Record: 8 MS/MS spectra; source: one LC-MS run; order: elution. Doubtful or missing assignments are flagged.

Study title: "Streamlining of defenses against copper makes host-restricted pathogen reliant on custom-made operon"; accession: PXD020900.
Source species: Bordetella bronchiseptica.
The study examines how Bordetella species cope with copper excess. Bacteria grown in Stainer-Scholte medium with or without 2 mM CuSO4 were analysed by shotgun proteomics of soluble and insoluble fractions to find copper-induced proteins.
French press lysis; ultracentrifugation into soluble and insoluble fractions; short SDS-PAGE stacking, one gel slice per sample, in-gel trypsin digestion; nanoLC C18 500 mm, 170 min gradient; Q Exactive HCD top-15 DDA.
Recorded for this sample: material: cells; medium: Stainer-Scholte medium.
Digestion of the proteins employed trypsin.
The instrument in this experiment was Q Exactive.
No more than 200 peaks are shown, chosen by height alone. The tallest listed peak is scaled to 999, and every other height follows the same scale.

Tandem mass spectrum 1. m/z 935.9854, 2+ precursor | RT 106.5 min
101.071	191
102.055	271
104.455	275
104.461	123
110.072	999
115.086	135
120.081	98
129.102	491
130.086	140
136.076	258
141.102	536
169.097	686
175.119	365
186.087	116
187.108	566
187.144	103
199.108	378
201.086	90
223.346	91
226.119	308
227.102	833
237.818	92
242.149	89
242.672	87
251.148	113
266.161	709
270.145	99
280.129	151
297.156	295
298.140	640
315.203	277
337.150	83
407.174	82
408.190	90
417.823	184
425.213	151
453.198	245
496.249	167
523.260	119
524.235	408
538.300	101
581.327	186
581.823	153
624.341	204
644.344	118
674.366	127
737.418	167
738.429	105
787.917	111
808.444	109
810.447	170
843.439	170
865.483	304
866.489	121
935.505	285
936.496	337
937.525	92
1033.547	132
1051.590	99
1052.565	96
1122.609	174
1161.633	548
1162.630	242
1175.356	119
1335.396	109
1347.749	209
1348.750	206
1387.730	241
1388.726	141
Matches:
#1 APEPEPQAGALSGTLHKPA (confidence 90%)
Mods: none; Elemental formula: C82H131N23O27; Error: -1.2 ppm; Explained intensity: 40%; Taxon: Bordetella bronchiseptica; Measured neutral mass: 1869.956 Da
Explained peaks: 187.108 = y2 | 315.203 = y3 | 810.447 = y8 | 1051.590 = y11 | 1347.749 = y14 | 674.366 = y14^2+ | 169.097 = b2 | 298.140 = b3 | 524.235 = b5 | 280.129 = b3-H2O | 141.102 = a2 | 270.145 = a3 | 242.149 = internal-GAL | 297.156 = internal-PQA | 425.213 = internal-PQAGA | 453.198 = internal-PEPE | 538.300 = internal-PQAGAL | 101.071 = immonium Q | 102.055 = immonium E | 110.072 = immonium H | 1348.750 = y14 M+1

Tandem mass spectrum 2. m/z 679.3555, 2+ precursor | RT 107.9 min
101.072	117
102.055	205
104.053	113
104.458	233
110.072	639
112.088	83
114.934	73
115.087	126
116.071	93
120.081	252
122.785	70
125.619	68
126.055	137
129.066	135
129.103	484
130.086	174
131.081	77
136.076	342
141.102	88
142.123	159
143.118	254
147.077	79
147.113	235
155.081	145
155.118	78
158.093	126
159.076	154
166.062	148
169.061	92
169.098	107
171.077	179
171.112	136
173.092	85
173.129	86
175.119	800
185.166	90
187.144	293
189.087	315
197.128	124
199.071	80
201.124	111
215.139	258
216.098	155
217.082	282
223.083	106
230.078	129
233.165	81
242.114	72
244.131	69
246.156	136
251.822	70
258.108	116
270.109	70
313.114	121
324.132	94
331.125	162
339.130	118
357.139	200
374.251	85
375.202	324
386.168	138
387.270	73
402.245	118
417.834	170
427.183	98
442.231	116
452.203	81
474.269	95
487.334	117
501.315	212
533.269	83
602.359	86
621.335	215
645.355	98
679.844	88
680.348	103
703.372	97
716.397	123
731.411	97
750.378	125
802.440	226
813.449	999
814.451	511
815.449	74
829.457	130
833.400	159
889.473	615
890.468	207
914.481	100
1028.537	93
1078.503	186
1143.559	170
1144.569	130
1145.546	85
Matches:
#1 LTDNTPAEEIVR (confidence 99%)
Mods: none; Elemental formula: C57H96N16O22; Error: +5.8 ppm; Explained intensity: 29%; Taxon: Bordetella bronchiseptica; Measured neutral mass: 1356.696 Da
Explained peaks: 175.119 = y1 | 387.270 = y3 | 645.355 = y5 | 716.397 = y6 | 813.449 = y7 | 914.481 = y8 | 1028.537 = y9 | 1143.559 = y10 | 215.139 = b2 | 158.093 = y1-NH3 | 197.128 = b2-H2O | 427.183 = b4-NH3 | 187.144 = a2 | 313.114 = internal-TDN-H2O | 331.125 = internal-TDN | 102.055 = immonium E | 112.088 = immonium R-NH3 | 814.451 = y7 M+1 | 815.449 = y7 M+2 | 1144.569 = y10 M+1

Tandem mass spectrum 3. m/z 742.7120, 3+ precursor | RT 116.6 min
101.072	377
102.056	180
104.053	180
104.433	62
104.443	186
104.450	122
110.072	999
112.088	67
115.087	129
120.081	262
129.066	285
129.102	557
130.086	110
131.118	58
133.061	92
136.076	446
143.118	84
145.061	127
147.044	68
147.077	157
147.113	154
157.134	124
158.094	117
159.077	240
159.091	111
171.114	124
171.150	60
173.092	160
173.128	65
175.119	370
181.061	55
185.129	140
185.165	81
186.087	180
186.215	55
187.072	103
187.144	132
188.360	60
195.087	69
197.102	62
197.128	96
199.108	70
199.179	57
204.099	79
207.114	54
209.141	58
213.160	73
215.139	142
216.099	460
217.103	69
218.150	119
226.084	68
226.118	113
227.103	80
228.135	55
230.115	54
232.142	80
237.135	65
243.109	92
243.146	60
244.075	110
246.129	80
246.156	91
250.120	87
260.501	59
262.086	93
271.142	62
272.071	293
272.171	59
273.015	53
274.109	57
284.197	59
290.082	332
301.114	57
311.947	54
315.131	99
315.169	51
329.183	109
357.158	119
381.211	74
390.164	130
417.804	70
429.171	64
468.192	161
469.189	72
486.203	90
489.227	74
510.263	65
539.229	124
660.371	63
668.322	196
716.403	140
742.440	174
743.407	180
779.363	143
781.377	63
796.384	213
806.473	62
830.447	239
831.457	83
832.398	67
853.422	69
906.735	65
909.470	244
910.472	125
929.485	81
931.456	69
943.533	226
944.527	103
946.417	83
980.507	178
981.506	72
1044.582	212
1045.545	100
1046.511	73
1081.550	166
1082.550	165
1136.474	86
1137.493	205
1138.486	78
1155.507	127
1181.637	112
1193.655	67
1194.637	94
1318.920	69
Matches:
#1 N[+0.9840]AQNKPEYVHTLNGSGLAVGR (confidence 60%)
#2 NAQ[+0.9840]NKPEYVHTLNGSGLAVGR (confidence 25%)
#3 NAQN[+0.9840]KPEYVHTLNGSGLAVGR (confidence 10%)
Taxon: Bordetella bronchiseptica; Measured neutral mass: 2225.114 Da
Explained peaks for the leading candidate: 175.119 = y1 | 232.142 = y2 | 716.403 = y8 | 830.447 = y9 | 943.533 = y10 | 1044.582 = y11 | 1181.637 = y12 | 187.072 = b2 | 315.131 = b3 | 429.171 = b4 | 946.417 = b8 | 158.094 = y1-NH3 | 159.077 = a2 | 228.135 = internal-AVG | 284.197 = internal-LAV | 315.169 = internal-GSGL | 329.183 = internal-TLN | 390.164 = internal-PEY | 101.072 = immonium Q | 102.056 = immonium E | 110.072 = immonium H | 112.088 = immonium R-NH3 | 136.076 = immonium Y | 831.457 = y9 M+1

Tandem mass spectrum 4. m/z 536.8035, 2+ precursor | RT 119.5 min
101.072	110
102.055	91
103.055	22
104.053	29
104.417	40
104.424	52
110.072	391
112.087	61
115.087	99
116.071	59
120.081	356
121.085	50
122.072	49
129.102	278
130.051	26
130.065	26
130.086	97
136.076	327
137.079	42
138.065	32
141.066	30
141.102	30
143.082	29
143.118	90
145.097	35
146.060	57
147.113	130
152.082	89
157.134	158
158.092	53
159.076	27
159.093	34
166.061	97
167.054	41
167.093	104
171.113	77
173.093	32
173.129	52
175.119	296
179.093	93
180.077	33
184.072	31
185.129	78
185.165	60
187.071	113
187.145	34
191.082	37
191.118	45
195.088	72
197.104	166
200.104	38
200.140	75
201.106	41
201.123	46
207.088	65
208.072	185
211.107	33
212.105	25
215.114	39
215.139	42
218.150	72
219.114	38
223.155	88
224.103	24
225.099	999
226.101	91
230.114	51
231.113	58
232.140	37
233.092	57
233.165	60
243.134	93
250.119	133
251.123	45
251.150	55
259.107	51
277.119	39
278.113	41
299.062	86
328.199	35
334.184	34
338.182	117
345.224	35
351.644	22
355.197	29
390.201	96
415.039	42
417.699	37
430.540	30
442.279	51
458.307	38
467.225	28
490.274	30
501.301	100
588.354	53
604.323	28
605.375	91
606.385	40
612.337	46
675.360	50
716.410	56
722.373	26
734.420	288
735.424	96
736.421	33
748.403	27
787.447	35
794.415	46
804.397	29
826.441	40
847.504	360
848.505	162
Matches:
#1 SHIEFLIGR as its M+1 isotope (confidence 99%)
Mods: none; Elemental formula: C49H78N14O13; Explained intensity: 50%; Taxon: Bordetella bronchiseptica; Measured neutral mass: 1071.592 Da (M+1 peak)
Explained peaks: 175.119 = y1 | 232.140 = y2 | 345.224 = y3 | 458.307 = y4 | 605.375 = y5 | 734.420 = y6 | 847.504 = y7 | 225.099 = b2 | 338.182 = b3 | 467.225 = b4 | 158.092 = y1-NH3 | 215.114 = y2-NH3 | 328.199 = y3-NH3 | 588.354 = y5-NH3 | 716.410 = y6-H2O | 207.088 = b2-H2O | 197.104 = a2 | 143.118 = internal-IG-CO | 171.113 = internal-IG | 215.139 = internal-IE-CO | 223.155 = internal-HI-CO | 243.134 = internal-IE | 251.150 = internal-HI | 259.107 = internal-EF-H2O | 277.119 = internal-EF | 390.201 = internal-IEF | 102.055 = immonium E | 110.072 = immonium H | 112.087 = immonium R-NH3 | 120.081 = immonium F | 121.085 = immonium F M+1 | 226.101 = b2 M+1 | 735.424 = y6 M+1 | 736.421 = y6 M+2 | 848.505 = y7 M+1

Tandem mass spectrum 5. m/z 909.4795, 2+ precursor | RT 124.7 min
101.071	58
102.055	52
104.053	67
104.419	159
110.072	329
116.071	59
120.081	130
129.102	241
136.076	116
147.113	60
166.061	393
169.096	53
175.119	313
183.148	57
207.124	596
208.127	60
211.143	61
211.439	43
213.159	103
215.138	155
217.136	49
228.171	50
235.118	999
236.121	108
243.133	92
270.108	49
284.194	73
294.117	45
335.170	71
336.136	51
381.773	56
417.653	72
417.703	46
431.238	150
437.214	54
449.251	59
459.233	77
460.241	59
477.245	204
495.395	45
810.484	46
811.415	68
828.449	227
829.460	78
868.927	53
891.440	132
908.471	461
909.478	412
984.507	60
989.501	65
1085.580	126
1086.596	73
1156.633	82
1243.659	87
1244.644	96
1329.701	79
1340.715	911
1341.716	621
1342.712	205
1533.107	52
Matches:
#1 ELPHPSAGTVPTASSPLR as its M+1 isotope (confidence 90%)
Mods: none; Elemental formula: C79H129N23O26; Explained intensity: 38%; Taxon: Bordetella bronchiseptica; Measured neutral mass: 1816.944 Da (M+1 peak)
Explained peaks: 175.119 = y1 | 828.449 = y8 | 1085.580 = y11 | 1156.633 = y12 | 1243.659 = y13 | 1340.715 = y14 | 243.133 = b2 | 477.245 = b4 | 989.501 = b10 | 459.233 = b4-H2O | 102.055 = a1 | 215.138 = a2 | 449.251 = a4 | 110.072 = immonium H | 1341.716 = y14 M+1 | 1342.712 = y14 M+2

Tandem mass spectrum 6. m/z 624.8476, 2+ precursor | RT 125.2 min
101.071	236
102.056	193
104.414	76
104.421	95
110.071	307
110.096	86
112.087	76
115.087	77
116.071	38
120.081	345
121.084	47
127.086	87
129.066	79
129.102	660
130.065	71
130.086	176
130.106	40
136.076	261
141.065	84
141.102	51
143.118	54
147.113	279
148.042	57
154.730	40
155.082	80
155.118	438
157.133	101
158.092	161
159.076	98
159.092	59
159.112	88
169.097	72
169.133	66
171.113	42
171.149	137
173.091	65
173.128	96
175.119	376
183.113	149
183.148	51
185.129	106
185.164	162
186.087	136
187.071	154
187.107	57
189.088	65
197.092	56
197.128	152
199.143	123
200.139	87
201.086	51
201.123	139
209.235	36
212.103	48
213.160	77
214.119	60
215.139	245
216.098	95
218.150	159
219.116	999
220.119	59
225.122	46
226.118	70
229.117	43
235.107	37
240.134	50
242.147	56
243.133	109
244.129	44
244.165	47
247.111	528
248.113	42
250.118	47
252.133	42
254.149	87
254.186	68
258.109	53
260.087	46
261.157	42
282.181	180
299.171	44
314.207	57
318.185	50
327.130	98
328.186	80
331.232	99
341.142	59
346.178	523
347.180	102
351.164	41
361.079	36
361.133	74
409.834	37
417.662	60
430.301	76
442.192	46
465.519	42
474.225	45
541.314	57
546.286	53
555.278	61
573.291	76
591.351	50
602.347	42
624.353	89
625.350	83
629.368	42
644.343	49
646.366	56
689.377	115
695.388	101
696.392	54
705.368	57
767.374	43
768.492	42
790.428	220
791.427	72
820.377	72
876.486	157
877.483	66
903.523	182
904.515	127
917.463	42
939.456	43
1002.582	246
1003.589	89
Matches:
#1 M[+15.9949]VVITSGDVLAK (confidence 99%)
Mods: oxidation on M1; Elemental formula: C54H97N13O18S; Error: +0.9 ppm; Explained intensity: 38%; Taxon: Bordetella bronchiseptica; Measured neutral mass: 1247.681 Da
Explained peaks: 147.113 = y1 | 218.150 = y2 | 331.232 = y3 | 430.301 = y4 | 602.347 = y6 | 689.377 = y7 | 790.428 = y8 | 1002.582 = y10 | 247.111 = b2 | 346.178 = b3 | 129.102 = y1-H2O | 130.086 = y1-NH3 | 200.139 = y2-H2O | 201.123 = y2-NH3 | 314.207 = y3-NH3 | 183.113 = b2-CH4SO | 282.181 = b3-CH4SO | 219.116 = a2 | 318.185 = a3 | 260.087 = internal-SGD | 328.186 = internal-DVL | 361.133 = internal-TSGD | 130.106 = y1-H2O M+1 | 220.119 = a2 M+1 | 248.113 = b2 M+1 | 347.180 = b3 M+1 | 791.427 = y8 M+1 | 1003.589 = y10 M+1

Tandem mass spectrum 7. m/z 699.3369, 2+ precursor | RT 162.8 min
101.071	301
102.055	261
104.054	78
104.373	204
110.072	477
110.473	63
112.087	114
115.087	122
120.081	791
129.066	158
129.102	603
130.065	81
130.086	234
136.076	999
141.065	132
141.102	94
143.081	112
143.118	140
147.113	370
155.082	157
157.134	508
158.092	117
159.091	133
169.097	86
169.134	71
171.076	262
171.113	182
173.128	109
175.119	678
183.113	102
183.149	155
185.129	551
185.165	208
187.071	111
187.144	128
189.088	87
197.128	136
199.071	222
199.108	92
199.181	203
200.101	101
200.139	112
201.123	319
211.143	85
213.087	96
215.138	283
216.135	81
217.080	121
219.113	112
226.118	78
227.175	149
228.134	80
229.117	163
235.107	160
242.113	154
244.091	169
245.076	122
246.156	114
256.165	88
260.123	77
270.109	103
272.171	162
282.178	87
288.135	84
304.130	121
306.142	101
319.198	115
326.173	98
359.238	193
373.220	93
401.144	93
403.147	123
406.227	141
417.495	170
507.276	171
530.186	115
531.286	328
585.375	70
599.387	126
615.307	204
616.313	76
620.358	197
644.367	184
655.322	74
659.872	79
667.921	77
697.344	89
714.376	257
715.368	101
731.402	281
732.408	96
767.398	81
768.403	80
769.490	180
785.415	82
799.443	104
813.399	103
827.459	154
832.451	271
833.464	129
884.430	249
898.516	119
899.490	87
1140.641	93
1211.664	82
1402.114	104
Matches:
#1 QGYSETSIGDIAR as its M+1 isotope (confidence 65%)
#2 Q[+0.9840]GYSETSIGDIAR (confidence 30%)
Taxon: Bordetella bronchiseptica; Measured neutral mass: 1396.659 Da (M+1 peak)
Explained peaks for the leading candidate: 175.119 = y1 | 246.156 = y2 | 359.238 = y3 | 531.286 = y5 | 644.367 = y6 | 731.402 = y7 | 832.451 = y8 | 714.376 = y7-NH3 | 101.071 = a1 | 158.092 = a2 | 102.055 = immonium E | 112.087 = immonium R-NH3 | 136.076 = immonium Y | 732.408 = y7 M+1

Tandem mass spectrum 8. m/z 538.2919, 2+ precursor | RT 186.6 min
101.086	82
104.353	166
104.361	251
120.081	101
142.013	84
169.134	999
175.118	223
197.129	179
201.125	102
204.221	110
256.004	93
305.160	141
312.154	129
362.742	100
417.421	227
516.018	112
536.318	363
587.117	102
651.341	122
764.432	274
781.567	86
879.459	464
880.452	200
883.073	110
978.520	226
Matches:
#1 PVDLDTLFR (confidence 99%)
Mods: none; Elemental formula: C49H78N12O15; Error: -1.6 ppm; Explained intensity: 64%; Taxon: Bordetella bronchiseptica; Measured neutral mass: 1074.569 Da
Explained peaks: 175.118 = y1 | 536.318 = y4 | 651.341 = y5 | 764.432 = y6 | 879.459 = y7 | 978.520 = y8 | 197.129 = b2 | 312.154 = b3 | 305.160 = y2-NH3 | 169.134 = a2 | 120.081 = immonium F